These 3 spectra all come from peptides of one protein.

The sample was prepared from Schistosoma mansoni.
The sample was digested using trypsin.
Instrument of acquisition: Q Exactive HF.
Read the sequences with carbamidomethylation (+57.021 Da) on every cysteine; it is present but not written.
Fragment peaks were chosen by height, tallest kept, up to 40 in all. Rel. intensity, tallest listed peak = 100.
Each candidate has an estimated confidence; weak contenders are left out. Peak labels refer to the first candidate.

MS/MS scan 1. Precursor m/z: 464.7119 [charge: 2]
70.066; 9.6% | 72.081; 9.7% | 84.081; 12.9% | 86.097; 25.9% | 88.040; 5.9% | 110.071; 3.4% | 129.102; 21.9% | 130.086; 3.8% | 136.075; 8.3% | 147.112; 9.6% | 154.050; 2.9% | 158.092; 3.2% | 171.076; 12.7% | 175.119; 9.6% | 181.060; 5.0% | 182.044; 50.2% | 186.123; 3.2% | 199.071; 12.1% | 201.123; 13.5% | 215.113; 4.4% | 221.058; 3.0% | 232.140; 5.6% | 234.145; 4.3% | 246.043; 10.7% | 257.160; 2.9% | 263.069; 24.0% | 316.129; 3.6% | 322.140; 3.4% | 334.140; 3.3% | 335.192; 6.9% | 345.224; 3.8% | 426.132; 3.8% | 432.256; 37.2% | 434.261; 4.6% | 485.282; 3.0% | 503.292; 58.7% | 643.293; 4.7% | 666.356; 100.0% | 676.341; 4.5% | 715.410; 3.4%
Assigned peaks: Imm-L/I = 86.097, a1 = 88.040, Imm-Y = 136.075, y1-NH3 = 158.092, y1 = 175.119, b2-CH4SO = 199.071, int SL = 201.123, y2-NH3 = 215.113, y2 = 232.140, b2 = 263.069, int YAS = 322.140, y3 = 345.224, b3 = 426.132, y4 = 432.256, y5-H2O = 485.282, y5 = 503.292, y6 = 666.356
Proposed sequence: DM[Oxidation]YASLGR
Est. probability: 99%
Other contenders: none

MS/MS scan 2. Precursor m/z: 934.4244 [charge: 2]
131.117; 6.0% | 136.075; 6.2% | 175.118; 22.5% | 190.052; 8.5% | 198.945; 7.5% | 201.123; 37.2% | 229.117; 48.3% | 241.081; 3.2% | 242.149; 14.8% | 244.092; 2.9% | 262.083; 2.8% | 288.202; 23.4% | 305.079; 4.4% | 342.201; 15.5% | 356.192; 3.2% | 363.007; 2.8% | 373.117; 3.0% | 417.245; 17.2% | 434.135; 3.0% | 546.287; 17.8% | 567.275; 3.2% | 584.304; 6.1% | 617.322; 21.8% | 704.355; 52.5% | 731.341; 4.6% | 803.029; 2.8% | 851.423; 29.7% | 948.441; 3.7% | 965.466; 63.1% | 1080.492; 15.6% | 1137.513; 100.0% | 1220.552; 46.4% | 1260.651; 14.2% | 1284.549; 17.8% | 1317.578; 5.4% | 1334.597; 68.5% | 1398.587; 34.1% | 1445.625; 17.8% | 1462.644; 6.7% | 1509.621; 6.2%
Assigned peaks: y1 = 175.118, a2 = 201.123, b2 = 229.117, int LQ = 242.149, int NM[Oxidation] = 262.083, y2 = 288.202, b3 = 342.201, int LQN = 356.192, y3 = 417.245, int NM[Oxidation]GD = 434.135, y4 = 546.287, b5-NH3 = 567.275, b5 = 584.304, y5 = 617.322, y6 = 704.355, b6 = 731.341, y7 = 851.423, y8-NH3 = 948.441, y8 = 965.466, y9 = 1080.492, y10 = 1137.513, y11-CH4SO = 1220.552, y11 = 1284.549, y12-CH4SO = 1334.597, y12 = 1398.587, y13-CH4SO = 1462.644, y13-NH3 = 1509.621
Proposed sequence: DLLQNM[Oxidation]GDNFSAEEIR
Est. probability: 99%
Other contenders: none

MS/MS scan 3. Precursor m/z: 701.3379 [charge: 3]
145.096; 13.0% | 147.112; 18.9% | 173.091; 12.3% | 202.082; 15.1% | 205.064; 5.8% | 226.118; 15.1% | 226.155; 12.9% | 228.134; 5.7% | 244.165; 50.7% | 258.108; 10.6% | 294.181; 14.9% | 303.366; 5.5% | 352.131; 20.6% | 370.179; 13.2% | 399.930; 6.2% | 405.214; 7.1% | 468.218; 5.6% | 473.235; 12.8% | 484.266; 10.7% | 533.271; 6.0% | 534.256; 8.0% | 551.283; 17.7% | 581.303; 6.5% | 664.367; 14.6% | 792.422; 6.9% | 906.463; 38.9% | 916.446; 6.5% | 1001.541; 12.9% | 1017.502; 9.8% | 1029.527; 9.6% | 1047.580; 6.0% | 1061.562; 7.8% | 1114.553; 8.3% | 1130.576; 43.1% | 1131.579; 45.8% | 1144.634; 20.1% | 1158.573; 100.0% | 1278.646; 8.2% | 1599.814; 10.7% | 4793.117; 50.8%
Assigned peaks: a2 = 145.096, y1 = 147.112, b2 = 173.091, y2 = 294.181, int FGM[Oxidation] = 352.131, y3-H2O = 405.214, int PQNQ = 468.218, b5 = 473.235, y4-H2O = 533.271, y4-NH3 = 534.256, y4 = 551.283, int PQNQI = 581.303, y5 = 664.367, y6 = 792.422, y7 = 906.463, y8-NH3 = 1017.502, y9-NH3 = 1114.553, y9 = 1131.579, y10 = 1278.646
Proposed sequence: ATSNVFGM[Oxidation]FPQNQIQEFK
Est. probability: 99%
Other contenders: none

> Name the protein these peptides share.
Myosin regulatory light chain, putative (G4LUD9).

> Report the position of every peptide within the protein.
ATSNVFGMFPQNQIQEFK (49-66), DMYASLGR (87-94), DLLQNMGDNFSAEEIR (156-171).

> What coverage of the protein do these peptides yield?
Coverage: 42 of 200 residues, 21%.